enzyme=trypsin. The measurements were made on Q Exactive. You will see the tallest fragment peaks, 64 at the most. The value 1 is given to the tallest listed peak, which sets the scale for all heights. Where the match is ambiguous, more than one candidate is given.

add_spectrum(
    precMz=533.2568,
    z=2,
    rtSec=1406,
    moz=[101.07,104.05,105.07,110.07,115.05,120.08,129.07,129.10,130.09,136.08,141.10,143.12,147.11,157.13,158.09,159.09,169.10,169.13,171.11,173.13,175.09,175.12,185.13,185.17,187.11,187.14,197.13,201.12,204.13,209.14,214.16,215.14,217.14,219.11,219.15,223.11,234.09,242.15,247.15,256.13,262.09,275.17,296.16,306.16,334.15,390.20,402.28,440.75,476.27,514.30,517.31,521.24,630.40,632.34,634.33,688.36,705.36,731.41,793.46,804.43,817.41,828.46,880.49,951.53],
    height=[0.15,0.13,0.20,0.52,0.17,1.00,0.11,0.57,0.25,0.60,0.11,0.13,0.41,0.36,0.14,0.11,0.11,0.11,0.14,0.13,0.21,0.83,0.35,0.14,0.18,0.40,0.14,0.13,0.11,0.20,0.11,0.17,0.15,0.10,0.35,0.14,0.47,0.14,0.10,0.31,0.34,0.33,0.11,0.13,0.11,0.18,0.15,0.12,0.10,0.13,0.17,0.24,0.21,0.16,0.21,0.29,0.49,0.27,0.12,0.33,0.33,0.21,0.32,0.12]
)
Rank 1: SC[Propionamide]VAIMDGAK
How sure: firm, 99%
Molecular formula: C43H76N12O15S2 | Precursor error: -0.4 ppm | Matched intensity: 27% | Cleavages seen: 7 of 9 | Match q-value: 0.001 | Order taken from the database: S1-C2, G8-A9
Labelled peaks: {"imm. M": 104.05, "y_1-H2O": 129.10, "y_1-NH3": 130.09, "y_1": 147.11, "y_2-NH3": 201.12, "a_2": 234.09, "b_2": 262.09, "y_3": 275.17, "y_4": 390.20, "y_5": 521.24, "y_6": 634.33, "y_7": 705.36, "y_8": 804.43}